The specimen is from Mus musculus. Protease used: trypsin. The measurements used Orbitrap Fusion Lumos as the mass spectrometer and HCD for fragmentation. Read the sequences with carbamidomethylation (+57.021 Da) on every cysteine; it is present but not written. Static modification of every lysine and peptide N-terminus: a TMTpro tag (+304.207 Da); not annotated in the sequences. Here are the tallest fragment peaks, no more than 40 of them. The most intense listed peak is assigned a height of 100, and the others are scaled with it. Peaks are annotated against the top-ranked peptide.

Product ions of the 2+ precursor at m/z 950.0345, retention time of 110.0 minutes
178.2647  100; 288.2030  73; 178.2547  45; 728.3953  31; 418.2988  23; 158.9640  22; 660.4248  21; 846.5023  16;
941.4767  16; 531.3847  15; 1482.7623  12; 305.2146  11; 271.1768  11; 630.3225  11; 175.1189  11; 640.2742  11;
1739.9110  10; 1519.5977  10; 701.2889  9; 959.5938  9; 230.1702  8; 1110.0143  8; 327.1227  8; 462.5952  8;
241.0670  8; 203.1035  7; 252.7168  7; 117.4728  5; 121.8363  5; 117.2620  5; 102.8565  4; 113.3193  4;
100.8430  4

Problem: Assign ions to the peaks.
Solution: 175.1189 is y1; 288.2030 is y2; 728.3953 is y6; 418.2988 is b1; 531.3847 is b2; 660.4248 is b3; 846.5023 is b4; 959.5938 is b5; 271.1768 is y2-NH3; 305.2146 is tag ion

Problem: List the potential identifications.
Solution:
#1 LLEWLPDVPEDIR 99%

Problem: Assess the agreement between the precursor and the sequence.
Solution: The m/z should be 950.0310 in theory, so the error is +3.7 ppm.

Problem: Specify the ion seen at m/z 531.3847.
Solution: The peak at m/z 531.3847 is the ion b2, which here means the first 2 residues (LL), charge 1+.

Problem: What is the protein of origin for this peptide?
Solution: Patatin-like phospholipase domain-containing protein 2 (Pnpla2, Q8BJ56), residues 354 to 366.

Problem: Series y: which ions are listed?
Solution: y1, y2 and y6.